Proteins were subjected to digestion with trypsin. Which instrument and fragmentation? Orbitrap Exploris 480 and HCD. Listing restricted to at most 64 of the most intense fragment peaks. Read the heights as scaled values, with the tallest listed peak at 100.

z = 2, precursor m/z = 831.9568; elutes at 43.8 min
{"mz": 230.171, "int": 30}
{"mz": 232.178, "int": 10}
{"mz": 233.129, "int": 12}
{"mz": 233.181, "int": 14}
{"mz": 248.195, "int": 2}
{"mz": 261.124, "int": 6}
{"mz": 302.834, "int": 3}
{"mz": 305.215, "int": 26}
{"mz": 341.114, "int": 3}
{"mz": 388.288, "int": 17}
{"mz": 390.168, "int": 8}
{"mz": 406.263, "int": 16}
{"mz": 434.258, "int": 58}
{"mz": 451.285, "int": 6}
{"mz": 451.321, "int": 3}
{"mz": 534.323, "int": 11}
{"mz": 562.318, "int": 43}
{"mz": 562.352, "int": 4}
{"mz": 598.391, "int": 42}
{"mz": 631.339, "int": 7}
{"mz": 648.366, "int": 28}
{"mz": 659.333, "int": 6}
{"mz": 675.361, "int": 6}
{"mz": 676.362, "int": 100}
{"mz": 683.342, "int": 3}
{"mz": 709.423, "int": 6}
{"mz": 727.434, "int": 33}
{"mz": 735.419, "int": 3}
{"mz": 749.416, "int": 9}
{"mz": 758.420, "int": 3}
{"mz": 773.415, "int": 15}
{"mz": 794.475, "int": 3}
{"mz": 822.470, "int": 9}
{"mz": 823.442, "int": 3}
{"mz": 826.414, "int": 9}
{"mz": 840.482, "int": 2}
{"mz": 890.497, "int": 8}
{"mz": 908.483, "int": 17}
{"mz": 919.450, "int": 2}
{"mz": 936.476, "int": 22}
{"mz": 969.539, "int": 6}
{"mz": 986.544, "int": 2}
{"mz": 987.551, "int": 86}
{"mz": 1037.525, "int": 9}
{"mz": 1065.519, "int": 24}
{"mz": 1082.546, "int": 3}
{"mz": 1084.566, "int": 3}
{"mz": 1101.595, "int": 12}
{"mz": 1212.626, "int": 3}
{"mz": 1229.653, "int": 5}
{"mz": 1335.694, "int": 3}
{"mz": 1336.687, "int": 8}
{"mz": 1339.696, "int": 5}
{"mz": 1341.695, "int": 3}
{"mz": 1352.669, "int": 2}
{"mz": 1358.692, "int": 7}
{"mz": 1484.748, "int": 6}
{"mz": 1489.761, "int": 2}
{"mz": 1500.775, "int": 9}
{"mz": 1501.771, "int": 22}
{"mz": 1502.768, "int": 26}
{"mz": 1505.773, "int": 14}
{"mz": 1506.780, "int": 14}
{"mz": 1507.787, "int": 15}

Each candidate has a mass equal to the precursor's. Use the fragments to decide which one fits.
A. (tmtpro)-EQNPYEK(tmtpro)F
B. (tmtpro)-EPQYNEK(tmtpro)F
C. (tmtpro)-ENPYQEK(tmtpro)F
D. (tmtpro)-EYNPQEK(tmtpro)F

Best fit: A
How many b and y ions match? 13 for A, 7 for B, 7 for C and 7 for D.

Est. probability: 0.99
Assigned peaks: int(PY-CO) 233.129, int(PY) 261.124, whole tag 305.215, int(PYE) 390.168, a1 406.263, b1 434.258, a2 534.323, b2 562.318, int(EK(tmtpro)) 562.352, y2 598.391, a3 648.366, b3-NH3 659.333, b3 676.362, y3-H2O 709.423, y3 727.434, b7 2+ 749.416, b4 773.415, int(PYEK(tmtpro)) 822.470, prec-NH3 2+ 823.442, y4 890.497, a5 908.483, b5-NH3 919.450, b5 936.476, y5-H2O 969.539, y5 987.551, a6 1037.525, b6 1065.519, y6-NH3 1084.566, y6 1101.595, y7-NH3 1212.626, y7 1229.653